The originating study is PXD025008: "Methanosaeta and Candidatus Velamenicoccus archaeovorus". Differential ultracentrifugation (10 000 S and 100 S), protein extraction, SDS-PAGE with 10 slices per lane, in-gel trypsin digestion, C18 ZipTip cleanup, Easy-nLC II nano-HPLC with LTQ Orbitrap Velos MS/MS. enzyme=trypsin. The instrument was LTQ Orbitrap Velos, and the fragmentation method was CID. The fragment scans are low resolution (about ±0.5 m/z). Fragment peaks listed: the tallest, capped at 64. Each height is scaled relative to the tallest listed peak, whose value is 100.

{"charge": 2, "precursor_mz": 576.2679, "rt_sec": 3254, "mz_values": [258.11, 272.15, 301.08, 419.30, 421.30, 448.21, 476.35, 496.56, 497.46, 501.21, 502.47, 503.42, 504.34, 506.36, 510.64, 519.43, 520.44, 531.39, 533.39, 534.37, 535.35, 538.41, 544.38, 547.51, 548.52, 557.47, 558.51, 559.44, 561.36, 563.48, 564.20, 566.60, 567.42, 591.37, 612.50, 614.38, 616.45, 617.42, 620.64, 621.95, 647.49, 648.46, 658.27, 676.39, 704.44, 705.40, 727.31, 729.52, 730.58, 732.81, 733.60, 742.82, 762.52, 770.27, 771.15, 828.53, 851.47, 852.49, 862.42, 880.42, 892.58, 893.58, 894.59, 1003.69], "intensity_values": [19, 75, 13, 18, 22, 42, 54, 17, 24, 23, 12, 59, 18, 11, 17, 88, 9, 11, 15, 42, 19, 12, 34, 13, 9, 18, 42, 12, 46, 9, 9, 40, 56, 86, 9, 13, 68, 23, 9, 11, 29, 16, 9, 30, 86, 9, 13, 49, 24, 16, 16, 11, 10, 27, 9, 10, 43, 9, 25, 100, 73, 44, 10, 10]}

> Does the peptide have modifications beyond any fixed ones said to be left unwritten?
Yes, the peptide is modified: oxidation on M4.

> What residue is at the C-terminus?
Residue: arginine (R).

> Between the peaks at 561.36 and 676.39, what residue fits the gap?
Spacing 115.03 -> aspartate (D), residue mass 115.03.

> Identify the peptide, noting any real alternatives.
1. GGWM[Oxidation]LDGFPR [near certain, 99%]

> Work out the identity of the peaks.
y2+ 272.15, b3+ 301.08, y3+ 419.30, b4+ 448.21, y4+ 476.35, y8++ 519.43, b5+ 561.36, precursor-H2O++ 567.42, y5+ 591.37, b6-H2O+ 658.27, b6+ 676.39, y6+ 704.44, y6+ 13C 705.40, y7+ 851.47, y7+ 13C 852.49, b8-H2O+ 862.42, b8+ 880.42